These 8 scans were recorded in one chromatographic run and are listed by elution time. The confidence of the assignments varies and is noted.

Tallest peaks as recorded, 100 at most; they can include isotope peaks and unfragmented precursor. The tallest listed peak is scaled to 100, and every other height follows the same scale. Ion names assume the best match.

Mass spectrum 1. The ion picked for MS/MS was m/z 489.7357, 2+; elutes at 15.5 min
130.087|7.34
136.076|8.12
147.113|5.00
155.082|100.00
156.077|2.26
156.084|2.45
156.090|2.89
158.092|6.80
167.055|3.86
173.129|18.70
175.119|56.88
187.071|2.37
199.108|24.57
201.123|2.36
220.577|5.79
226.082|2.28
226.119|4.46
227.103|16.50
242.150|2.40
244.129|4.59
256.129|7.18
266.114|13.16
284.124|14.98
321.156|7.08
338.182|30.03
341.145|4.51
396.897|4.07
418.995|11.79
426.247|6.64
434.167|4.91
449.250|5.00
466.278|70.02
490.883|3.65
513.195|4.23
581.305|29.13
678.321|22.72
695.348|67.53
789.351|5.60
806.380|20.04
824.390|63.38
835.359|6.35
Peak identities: 175.119 (y1 +R); 338.182 (y2 +Y); 466.278 (y3 +K); 581.305 (y4 +D); 695.348 (y5 +N); 824.390 (y6 +E); 155.082 (b2 +GP); 284.124 (b3 +E); 513.195 (b5 +ND); 158.092 (y1-NH3); 321.156 (y2-NH3); 449.250 (y3-NH3); 678.321 (y5-NH3); 806.380 (y6-H2O); 266.114 (b3-H2O); 256.129 (a3); 199.108 (PE-CO internal); 227.103 (PE internal); 244.129 (DK internal); 341.145 (PEN internal); 136.076 (Imm-Y); 156.084 (b2 13C)
ID: GPENDKYR [secure]
Theoretical neutral mass: 977.4567 Da
Matched intensity: 85%
Peptide ends: one end was not made by the enzyme

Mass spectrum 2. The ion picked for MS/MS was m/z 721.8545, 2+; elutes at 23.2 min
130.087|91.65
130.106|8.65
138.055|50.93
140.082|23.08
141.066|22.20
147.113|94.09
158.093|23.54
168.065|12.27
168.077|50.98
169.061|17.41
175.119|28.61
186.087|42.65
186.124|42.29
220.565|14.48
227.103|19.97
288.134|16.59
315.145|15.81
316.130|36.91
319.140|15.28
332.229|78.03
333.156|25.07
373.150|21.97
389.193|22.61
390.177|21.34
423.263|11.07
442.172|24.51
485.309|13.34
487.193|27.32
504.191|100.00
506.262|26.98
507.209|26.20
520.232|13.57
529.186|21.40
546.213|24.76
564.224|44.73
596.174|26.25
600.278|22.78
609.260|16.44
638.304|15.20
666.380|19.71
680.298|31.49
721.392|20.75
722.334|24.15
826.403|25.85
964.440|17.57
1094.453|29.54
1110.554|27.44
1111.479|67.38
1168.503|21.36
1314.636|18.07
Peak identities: 147.113 (y1 +K); 332.229 (y3 +GK); 826.403 (y8); 1110.554 (y11 +GNI); 1314.636 (y13 +GF); 186.087 (b2 +QG); 333.156 (b3 +F); 390.177 (b4 +G); 1111.479 (b11); 1168.503 (b12 +G); 130.087 (y1-NH3); 168.077 (b2-H2O); 169.061 (b2-NH3); 315.145 (b3-H2O); 316.130 (b3-NH3); 373.150 (b4-NH3); 487.193 (b5-NH3); 600.278 (b6-NH3); 1094.453 (b11-NH3); 158.093 (a2); 186.124 (GK internal); 319.140 (FGN internal)
ID: QGFGNIATNADGKK with a sodium ion in place of a proton (+21.982 Da) (unlocalised) [probable]

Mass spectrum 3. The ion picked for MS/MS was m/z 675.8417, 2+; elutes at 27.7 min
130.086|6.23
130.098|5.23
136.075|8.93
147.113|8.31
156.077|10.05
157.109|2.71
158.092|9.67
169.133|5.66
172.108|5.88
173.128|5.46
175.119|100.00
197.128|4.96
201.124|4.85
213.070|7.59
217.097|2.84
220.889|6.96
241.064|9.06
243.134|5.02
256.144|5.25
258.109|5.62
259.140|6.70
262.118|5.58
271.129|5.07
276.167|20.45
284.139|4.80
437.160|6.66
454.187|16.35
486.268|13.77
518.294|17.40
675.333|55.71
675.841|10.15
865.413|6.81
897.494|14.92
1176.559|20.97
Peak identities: 175.119 (y1 +R); 486.268 (y4 +PVD); 897.494 (y7 +PWK); 241.064 (b2 +C[Pyro-carbamidomethyl]P); 454.187 (b4 +GR); 865.413 (b7 +PWK); 1176.559 (b10 +PVD); 157.109 (y1-H2O); 158.092 (y1-NH3); 518.294 (y8-H2O++); 437.160 (b4-NH3); 213.070 (a2); 675.841 (parent++); 169.133 (PV-CO internal); 197.128 (PV internal); 256.144 (PW-CO internal); 284.139 (PW internal)
ID: C[Pyro-carbamidomethyl]PGRPWKPVDR [uncertain]

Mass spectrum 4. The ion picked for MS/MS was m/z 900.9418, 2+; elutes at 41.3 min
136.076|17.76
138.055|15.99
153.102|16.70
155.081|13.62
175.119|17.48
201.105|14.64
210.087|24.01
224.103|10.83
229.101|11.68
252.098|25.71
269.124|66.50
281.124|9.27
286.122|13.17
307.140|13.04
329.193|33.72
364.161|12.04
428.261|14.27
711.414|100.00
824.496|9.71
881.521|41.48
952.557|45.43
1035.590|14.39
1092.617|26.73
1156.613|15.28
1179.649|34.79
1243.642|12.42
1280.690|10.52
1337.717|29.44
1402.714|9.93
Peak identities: 175.119 (y1 +R); 329.193 (y3 +GP); 428.261 (y4 +V); 711.414 (y7 +P[Oxidation]GL); 824.496 (y8 +L); 881.521 (y9 +G); 952.557 (y10 +A); 1156.613 (y12 +GM[Oxidation]); 1243.642 (y13 +S); 269.124 (b3 +NGP); 1035.590 (y11-CH4SO); 1092.617 (y12-CH4SO); 1179.649 (y13-CH4SO); 1280.690 (y14-CH4SO); 1337.717 (y15-CH4SO); 252.098 (b3-NH3); 155.081 (GP internal); 201.105 (PM-CO internal); 229.101 (PM internal); 286.122 (GPM internal)
ID: NGPMGTSGM[Oxidation]AGLP[Oxidation]GLVGPR [favoured]

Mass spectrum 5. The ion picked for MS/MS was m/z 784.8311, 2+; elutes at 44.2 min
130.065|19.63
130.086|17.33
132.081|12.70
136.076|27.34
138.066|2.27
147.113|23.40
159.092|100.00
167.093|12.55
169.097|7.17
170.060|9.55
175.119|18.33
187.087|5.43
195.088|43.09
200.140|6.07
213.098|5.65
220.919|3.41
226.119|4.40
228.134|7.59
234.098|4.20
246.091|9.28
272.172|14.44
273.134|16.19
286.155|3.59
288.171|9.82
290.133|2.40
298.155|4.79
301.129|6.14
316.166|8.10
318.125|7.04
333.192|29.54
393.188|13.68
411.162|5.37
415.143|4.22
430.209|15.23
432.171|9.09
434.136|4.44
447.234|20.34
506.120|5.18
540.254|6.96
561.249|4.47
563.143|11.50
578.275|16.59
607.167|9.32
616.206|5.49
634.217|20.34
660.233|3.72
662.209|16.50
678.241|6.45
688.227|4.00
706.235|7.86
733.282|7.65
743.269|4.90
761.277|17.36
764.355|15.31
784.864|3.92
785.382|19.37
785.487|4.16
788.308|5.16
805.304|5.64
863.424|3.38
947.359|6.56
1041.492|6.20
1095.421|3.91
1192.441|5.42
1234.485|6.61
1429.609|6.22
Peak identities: 147.113 (y1 +K); 333.192 (y2 +W); 447.234 (y3 +N); 578.275 (y4 +M); 764.355 (y5 +W); 863.424 (y6 +V); 195.088 (b2 +HG); 411.162 (b4 +TD); 607.167 (b6 +D[Cation:Al]G); 706.235 (b7 +V); 805.304 (b8 +V); 130.086 (y1-NH3); 316.166 (y2-NH3); 430.209 (y3-NH3); 561.249 (y4-NH3); 688.227 (b7-H2O); 167.093 (a2); 678.241 (a7); 246.091 (MN internal); 273.134 (NW-CO internal); 286.155 (VW internal); 290.133 (WM-CO internal); 301.129 (NW internal); 318.125 (WM internal); 432.171 (WMN internal); 159.092 (Imm-W)
ID: HGTDDGVVWMNWK with an aluminium ion in place of three protons (+23.958 Da); the site is not settled [probable]

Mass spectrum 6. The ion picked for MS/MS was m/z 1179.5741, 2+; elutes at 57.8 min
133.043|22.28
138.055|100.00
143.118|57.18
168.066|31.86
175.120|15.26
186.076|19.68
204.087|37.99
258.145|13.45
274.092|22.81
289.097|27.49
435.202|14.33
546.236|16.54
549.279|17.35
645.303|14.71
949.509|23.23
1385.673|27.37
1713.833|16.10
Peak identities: 175.120 (y1 +R); 549.279 (y4 +SWT); 949.509 (y8); 1385.673 (y12); 1713.833 (y15 +TNL); 258.145 (b2 +[Carbamidomethyl]-LS); 546.236 (b4 +C[Carbamidomethyl]Q); 645.303 (b5 +V); 143.118 (a1); 289.097 (C[Carbamidomethyl]Q internal); 133.043 (Imm-C(cam))
ID: [Carbamidomethyl]-LSC[Carbamidomethyl]QVTNLGTYDSLSISWTR [outside chance]

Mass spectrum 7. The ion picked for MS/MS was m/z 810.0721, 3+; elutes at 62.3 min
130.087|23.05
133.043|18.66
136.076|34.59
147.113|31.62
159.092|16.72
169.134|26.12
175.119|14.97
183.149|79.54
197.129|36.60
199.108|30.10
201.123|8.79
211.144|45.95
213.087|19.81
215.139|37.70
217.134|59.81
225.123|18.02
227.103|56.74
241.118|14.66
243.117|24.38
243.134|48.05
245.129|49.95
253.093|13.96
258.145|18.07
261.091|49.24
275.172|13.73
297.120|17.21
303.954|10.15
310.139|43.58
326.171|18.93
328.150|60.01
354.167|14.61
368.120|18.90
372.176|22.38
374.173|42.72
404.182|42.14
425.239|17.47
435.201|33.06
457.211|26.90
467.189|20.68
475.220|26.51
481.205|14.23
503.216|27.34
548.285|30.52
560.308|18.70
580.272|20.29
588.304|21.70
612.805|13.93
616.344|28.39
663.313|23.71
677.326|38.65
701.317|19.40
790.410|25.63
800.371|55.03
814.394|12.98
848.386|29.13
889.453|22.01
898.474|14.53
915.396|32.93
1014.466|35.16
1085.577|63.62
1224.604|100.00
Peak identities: 147.113 (y1 +K); 275.172 (y2 +Q); 435.201 (y3 +C[Carbamidomethyl]); 548.285 (y4 +I); 663.313 (y5 +D); 800.371 (y6 +H); 915.396 (y7 +D); 1014.466 (y8 +V); 1224.604 (y10 +PI); 612.805 (y10++); 790.410 (y13++ +IEI); 245.129 (b2 +FP); 374.173 (b3 +E); 475.220 (b4 +T); 588.304 (b5 +L); 848.386 (b7 +ME); 130.087 (y1-NH3); 258.145 (y2-NH3); 457.211 (b4-H2O); 217.134 (a2); 560.308 (a5); 310.139 (PET-H2O internal); 328.150 (PET internal); 354.167 (EIE-H2O internal); 368.120 (DHD internal); 372.176 (EIE internal); 425.239 (PIVD internal); 467.189 (VDHD internal); 481.205 (DHDI internal); 503.216 (MEIE internal); 677.326 (PIVDHD internal); 701.317 (PETLME internal); 133.043 (Imm-C(cam))
ID: FPETLMEIEIPIVDHDIC[Carbamidomethyl]QK with an M+1 precursor [secure]
Theoretical neutral mass: 2426.1862 Da
Matched intensity: 55%

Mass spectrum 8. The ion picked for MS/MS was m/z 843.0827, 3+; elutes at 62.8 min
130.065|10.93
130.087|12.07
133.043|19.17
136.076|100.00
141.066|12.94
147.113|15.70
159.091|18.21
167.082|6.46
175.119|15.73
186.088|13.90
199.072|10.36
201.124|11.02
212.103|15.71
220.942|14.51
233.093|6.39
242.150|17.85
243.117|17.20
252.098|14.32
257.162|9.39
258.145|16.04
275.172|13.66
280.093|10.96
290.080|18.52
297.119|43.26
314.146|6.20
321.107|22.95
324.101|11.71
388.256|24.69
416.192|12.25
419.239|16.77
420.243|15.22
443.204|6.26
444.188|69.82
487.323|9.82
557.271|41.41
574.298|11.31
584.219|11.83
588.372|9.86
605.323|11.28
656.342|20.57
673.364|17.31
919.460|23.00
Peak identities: no assignments
ID: none found

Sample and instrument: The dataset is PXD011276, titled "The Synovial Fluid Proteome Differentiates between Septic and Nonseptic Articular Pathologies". Derived from Equus caballus. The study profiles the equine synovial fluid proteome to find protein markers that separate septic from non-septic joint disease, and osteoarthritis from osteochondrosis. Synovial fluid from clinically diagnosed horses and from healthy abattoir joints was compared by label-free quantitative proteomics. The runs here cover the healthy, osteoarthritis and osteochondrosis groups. Sample details: material: synovial fluid; health: osteoarthritis; extract: ProteoMiner low-abundance protein enrichment, on-bead tryptic digest. The peptides come from proteins digested with trypsin. The instrument in this experiment was Q Exactive.